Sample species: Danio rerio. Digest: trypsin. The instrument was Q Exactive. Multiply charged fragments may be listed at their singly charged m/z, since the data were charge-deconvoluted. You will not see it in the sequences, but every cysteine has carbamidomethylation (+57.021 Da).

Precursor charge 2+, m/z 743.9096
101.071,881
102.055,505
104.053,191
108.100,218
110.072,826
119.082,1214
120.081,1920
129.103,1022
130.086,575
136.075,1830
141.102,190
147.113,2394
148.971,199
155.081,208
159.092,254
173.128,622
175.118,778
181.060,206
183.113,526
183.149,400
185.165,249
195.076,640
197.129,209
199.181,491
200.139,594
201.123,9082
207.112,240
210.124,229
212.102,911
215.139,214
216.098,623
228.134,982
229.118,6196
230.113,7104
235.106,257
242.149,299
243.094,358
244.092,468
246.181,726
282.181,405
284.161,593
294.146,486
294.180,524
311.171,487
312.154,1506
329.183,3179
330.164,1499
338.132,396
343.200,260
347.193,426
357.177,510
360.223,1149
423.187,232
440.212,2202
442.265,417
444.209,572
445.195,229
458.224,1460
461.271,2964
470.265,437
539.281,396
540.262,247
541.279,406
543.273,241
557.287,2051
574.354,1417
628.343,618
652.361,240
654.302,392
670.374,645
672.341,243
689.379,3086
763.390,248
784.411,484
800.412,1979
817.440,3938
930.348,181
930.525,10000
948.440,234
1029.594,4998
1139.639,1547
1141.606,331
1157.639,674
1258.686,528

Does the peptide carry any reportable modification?
No, there is none to report.

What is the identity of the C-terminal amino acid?
Lysine [K].

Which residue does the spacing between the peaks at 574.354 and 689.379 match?
The gap amounts to 115.025; the matching residue is aspartate (D) at residue mass 115.027.

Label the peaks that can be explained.
immonium Q = 101.071 | y1-H2O+ = 129.103 | y1-NH3+ = 130.086 | y1+ = 147.113 | IT-H2O internal = 197.129 | QV-CO internal = 200.139 | a2+ = 201.123 | TQ-H2O internal = 212.102 | IT internal = 215.139 | TN internal = 216.098 | QV internal = 228.134 | b2+ = 229.118 | TQ internal = 230.113 | IQ internal = 242.149 | QD internal = 244.092 | y2+ = 246.181 | TQV-H2O internal = 311.171 | b3-H2O+ = 312.154 | TQV internal = 329.183 | b3+ = 330.164 | y3-NH3+ = 343.200 | IQD internal = 357.177 | y3+ = 360.223 | b4-H2O+ = 440.212 | ITQV internal = 442.265 | DITN internal = 444.209 | b4+ = 458.224 | y4+ = 461.271 | b5-H2O+ = 539.281 | b5-NH3+ = 540.262 | b5+ = 557.287 | y5+ = 574.354 | b6-H2O+ = 652.361 | b6+ = 670.374 | y6+ = 689.379 | y7-NH3+ = 800.412 | y7+ = 817.440 | y8+ = 930.525 | y9+ = 1029.594 | y10-H2O+ = 1139.639 | y10+ = 1157.639 | y11+ = 1258.686

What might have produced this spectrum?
{"DITQVIQDITNVK": "confident"}

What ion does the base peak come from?
For m/z 930.525, the assignment is y8+: the last 8 residues (IQDITNVK), charge 1+.

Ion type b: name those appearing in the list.
b2, b3, b4, b5 and b6.